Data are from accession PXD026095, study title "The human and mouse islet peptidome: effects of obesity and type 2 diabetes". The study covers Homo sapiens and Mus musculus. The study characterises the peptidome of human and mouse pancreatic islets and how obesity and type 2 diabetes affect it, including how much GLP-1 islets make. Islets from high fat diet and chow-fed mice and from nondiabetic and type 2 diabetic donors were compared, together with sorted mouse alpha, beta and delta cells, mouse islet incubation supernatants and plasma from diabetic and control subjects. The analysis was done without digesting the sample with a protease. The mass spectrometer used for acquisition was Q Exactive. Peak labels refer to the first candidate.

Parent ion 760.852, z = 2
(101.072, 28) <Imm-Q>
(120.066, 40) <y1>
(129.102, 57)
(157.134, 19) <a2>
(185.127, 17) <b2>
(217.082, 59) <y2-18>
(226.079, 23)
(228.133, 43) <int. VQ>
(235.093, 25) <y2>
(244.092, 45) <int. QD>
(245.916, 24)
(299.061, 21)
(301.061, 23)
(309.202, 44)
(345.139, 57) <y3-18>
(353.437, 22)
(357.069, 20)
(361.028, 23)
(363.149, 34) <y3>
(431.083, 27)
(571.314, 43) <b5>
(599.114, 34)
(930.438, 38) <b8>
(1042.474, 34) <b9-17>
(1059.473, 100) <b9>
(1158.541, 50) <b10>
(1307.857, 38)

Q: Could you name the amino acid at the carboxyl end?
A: Threonine, i.e. T.

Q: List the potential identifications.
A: {"ALKEETEEEVQDT": "almost certain, 99%"}

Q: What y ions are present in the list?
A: y1, y2 and y3.

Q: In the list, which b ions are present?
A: b2, b5, b8, b9 and b10.